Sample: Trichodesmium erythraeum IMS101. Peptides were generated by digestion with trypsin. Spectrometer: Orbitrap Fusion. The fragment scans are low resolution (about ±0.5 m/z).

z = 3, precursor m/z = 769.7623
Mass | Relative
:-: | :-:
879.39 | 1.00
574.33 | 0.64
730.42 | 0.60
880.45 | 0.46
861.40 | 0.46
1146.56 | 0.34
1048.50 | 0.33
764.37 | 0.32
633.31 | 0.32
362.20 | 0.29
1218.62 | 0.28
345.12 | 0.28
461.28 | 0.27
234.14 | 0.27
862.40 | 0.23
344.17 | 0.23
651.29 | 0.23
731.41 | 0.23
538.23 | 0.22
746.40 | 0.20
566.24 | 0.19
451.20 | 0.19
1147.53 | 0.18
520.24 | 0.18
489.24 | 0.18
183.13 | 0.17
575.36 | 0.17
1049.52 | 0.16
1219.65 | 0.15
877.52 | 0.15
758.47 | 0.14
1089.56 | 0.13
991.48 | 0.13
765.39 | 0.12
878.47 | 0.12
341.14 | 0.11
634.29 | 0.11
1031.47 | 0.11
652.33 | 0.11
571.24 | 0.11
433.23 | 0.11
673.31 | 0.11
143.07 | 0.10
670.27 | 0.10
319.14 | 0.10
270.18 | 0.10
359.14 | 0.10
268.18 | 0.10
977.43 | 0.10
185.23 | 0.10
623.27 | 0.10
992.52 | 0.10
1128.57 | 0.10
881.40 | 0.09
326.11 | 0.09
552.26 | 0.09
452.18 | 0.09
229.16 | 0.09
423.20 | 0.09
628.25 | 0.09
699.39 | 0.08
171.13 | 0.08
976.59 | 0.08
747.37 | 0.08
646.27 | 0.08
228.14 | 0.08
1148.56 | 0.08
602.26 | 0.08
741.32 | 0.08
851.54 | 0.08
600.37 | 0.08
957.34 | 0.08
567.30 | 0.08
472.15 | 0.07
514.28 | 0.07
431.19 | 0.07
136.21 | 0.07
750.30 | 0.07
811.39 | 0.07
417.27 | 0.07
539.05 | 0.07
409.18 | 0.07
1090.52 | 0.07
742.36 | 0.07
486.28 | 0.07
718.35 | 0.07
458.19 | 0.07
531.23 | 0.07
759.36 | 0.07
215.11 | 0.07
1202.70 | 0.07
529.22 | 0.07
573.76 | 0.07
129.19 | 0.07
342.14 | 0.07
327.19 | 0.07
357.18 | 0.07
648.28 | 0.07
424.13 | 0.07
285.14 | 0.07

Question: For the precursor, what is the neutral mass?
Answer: Computed: 2306.265 Da. Method: (m/z − 1.00728) × 3.

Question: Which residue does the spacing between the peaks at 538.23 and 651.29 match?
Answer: Gap 113.06: leucine or isoleucine (L/I), residue mass 113.08.

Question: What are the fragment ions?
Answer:
m/z 183.13: b2-H2O
m/z 234.14: y2
m/z 326.11: b6^2
m/z 344.17: y3-H2O
m/z 345.12: y3-NH3
m/z 362.20: y3
m/z 423.20: a4
m/z 433.23: b4-H2O
m/z 451.20: b4
m/z 461.28: y4
m/z 520.24: b5-H2O
m/z 538.23: b5
m/z 539.05: b5+i
m/z 573.76: b11^2
m/z 574.33: y5
m/z 575.36: y5+i
m/z 623.27: a6
m/z 633.31: b6-H2O
m/z 634.29: b6-H2O+i
m/z 651.29: b6
m/z 652.33: b6+i
m/z 673.31: y6
m/z 730.42: y7
m/z 731.41: y7+i
m/z 746.40: b7-H2O
m/z 747.37: b7-H2O+i
m/z 764.37: b7
m/z 765.39: b7+i
m/z 861.40: b8-H2O
m/z 862.40: b8-H2O+i
m/z 877.52: y8
m/z 879.39: b8
m/z 880.45: b8+i
m/z 976.59: b9
m/z 991.48: y9
m/z 992.52: y9+i
m/z 1048.50: y10
m/z 1049.52: y10+i
m/z 1089.56: b10 or y21^2
m/z 1128.57: b11-H2O
m/z 1146.56: b11
m/z 1147.53: b11+i
m/z 1218.62: y12
m/z 1219.65: y12+i

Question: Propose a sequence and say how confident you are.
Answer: EALHSLIDPIGLGNFGVLVQSK - 99%

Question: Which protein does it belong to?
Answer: Class I SAM-dependent methyltransferase (Tery_4813, Q10VG4), residues 356 to 377.